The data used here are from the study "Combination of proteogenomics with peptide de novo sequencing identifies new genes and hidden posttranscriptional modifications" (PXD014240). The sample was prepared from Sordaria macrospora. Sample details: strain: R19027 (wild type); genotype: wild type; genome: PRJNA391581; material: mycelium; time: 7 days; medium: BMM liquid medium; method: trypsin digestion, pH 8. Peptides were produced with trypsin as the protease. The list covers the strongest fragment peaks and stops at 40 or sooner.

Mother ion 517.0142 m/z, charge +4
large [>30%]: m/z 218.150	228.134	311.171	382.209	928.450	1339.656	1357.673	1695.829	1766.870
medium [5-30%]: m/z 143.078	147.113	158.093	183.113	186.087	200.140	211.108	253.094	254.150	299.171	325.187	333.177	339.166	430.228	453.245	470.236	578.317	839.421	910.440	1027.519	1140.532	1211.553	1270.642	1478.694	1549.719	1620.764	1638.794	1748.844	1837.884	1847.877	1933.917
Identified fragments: 147.113: y1; 158.093: NA-CO internal; 186.087: NA internal; 200.140: a2; 211.108: b2-NH3; 218.150: y2; 228.134: b2; 253.094: HD internal; 299.171: b3; 333.177: y3; 339.166: GD[Dehydrated]AI internal; 430.228: SDKV internal; 470.236: y4; 839.421: y16-H2O++; 928.450: y8; 1027.519: y9; 1270.642: y11; 1339.656: y12-H2O; 1357.673: y12; 1695.829: y16; 1748.844: y17-H2O; 1766.870: y17; 1847.877: b18
Interpretation: LNAAGD[Dehydrated]AISDKVSENKHDAK
Certainty: 80%
Lower-ranked matches: LNAAGDAISD[Dehydrated]KVSENKHDAK (5%)
These differ only in where the modification sits.
Neutral mass: 2064.028 Da